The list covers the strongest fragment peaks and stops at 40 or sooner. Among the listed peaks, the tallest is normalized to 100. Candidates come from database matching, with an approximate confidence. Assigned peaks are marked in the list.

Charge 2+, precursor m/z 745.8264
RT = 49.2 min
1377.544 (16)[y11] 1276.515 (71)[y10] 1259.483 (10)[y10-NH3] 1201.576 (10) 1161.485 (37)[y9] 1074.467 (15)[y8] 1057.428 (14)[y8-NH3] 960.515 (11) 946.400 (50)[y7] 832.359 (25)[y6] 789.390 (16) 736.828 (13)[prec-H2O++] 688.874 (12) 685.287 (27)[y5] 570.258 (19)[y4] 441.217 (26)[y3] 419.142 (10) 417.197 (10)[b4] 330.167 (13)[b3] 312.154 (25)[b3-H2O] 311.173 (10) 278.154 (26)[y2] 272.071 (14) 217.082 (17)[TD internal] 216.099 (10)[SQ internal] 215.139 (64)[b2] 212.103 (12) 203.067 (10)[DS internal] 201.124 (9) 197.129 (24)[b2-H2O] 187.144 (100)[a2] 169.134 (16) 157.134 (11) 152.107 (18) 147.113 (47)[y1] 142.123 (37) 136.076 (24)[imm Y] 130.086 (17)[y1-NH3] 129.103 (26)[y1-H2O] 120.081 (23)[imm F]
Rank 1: LTDSQNFDEYMK 99%
Modified residues: none; Molecular formula: C64H95N15O24S; Theoretical neutral mass: 1489.6395 Da; Intensity explained: 80%; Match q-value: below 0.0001; Protein: Fatty acid-binding protein, brain (Fabp7, P51880); Location: 11-22; Protein's organism: Mus musculus; Stretches of unproven order: none

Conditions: Species of origin: Mus musculus. Sample conditions: material: brain tryptic digest; dose: 100 ng peptide injected. The peptides come from proteins digested with trypsin. Recorded with HCD fragmentation (instrument: Q Exactive).